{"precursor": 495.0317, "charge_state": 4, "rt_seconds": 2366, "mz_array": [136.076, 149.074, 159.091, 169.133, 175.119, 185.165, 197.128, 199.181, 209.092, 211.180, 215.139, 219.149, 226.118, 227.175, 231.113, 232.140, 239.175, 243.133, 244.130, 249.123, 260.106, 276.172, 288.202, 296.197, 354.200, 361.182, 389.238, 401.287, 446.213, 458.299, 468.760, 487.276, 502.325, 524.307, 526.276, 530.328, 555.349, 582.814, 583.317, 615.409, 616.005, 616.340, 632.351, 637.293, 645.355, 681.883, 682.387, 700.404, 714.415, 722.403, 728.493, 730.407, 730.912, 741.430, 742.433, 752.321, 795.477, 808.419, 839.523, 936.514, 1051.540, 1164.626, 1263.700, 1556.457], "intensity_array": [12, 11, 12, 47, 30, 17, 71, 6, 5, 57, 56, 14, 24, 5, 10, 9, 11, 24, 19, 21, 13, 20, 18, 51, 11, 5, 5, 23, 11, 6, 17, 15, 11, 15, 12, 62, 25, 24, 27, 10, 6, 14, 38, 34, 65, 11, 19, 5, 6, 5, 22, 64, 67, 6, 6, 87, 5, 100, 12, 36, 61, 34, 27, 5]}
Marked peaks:
175.12: y1 +R
288.20: y2 +I
401.29: y3 +I
530.33: y4 +E
645.36: y5 +D
808.42: y6 +Y
936.51: y7 +K
468.76: y7(2+)
1051.54: y8 +D
526.28: y8(2+)
1164.63: y9 +I
582.81: y9(2+)
1263.70: y10 +V
632.35: y10(2+)
681.88: y11(2+) +V
730.41: y12(2+) +P
487.28: y12(3+)
243.13: b2 +IE
714.42: b6
795.48: b7-18
215.14: a2
169.13: PV-28 internal
197.13: PV internal
199.18: II-28 internal
227.18: II internal
244.13: DK internal
276.17: FK internal
296.20: PVV internal
524.31: PVVID internal
136.08: imm Y
583.32: y9(2+)+i
730.91: y12(2+)+i
Putative IDs:
1) IEFKPVVIDKYDEIIR (prob. 99%)
Elemental formula: C93H149N21O26
Theoretical neutral mass: 1976.0983 Da
Share of listed intensity explained: 68%
Bonds covered: 13 of 15
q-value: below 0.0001
Observed mass: 1976.098 Da
Order not shown by the fragments: I1-E2, F3-K4
Further peaks fit a co-eluting peptide: MQLILLEK, charge 2, m/z 494.30; its peaks: b2 260.11, y3 389.24, y4 502.33, y5 615.41, y6 728.49

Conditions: Proteins were subjected to digestion with trypsin. The mass spectrometer was Q Exactive.